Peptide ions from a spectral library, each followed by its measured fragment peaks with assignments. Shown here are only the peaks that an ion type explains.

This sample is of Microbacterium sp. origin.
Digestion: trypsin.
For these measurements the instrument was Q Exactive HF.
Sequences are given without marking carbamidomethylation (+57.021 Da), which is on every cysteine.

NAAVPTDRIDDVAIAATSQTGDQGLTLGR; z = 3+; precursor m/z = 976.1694
- 229.130 (7) a3
- 232.140 (49) y2
- 257.124 (100) b3
- 345.224 (25) y3
- 356.193 (41) b4
- 446.272 (50) y4
- 616.379 (20) y6
- 669.837 (6) b13++
- 727.414 (9) y7-NH3
- 744.434 (41) y7
- 859.462 (15) y8
- 916.484 (67) y9
- 1017.531 (69) y10
- 1127.580 (7) y11-H2O
- 1128.562 (18) y11-NH3
- 1145.594 (30) y11
- 1232.623 (55) y12
- 1267.632 (9) b12
- 1321.651 (5) b13-NH3
- 1333.657 (39) y13
- 1338.660 (41) b13
- 1386.697 (9) y14-H2O
- 1404.705 (22) y14
- 1451.745 (24) b14
- 1475.739 (25) y15
- 1522.792 (19) b15
- 1593.823 (19) b16
Estimated probability: 0.99